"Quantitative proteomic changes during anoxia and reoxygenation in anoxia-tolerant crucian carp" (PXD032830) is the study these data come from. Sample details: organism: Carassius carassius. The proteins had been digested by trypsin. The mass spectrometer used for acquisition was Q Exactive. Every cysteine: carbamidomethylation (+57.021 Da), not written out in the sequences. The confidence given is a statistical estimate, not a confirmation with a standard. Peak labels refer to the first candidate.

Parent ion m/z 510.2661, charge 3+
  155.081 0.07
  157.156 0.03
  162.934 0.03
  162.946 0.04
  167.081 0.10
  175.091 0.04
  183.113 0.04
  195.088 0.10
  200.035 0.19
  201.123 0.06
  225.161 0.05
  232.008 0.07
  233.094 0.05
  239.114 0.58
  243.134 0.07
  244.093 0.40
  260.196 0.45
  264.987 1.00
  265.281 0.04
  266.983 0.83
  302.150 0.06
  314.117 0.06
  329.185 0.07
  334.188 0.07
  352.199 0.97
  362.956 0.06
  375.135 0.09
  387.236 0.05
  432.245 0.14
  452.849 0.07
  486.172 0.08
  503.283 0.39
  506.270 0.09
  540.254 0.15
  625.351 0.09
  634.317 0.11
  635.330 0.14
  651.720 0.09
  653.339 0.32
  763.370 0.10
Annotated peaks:
260.196	y2 +LK
432.245	y4 +GD
503.283	y5 +A
634.317	y6 +M
763.370	y7 +E
239.114	b2 +TH
352.199	b3 +L
506.270	b5 +PG
653.339	b6 +F
334.188	b3-18
635.330	b6-18
625.351	a6
155.081	int PG
243.134	int IE
244.093	int AGD
302.150	int PGF
375.135	int MAGD
ID: THLPGFIEMAGDLK
Certainty: 0.99
Mods: none | Elemental formula: C69H109N17O20S | Theoretical neutral mass: 1527.7755 Da | Intensity explained: 56% | Backbone bonds with an ion: 9 of 13 | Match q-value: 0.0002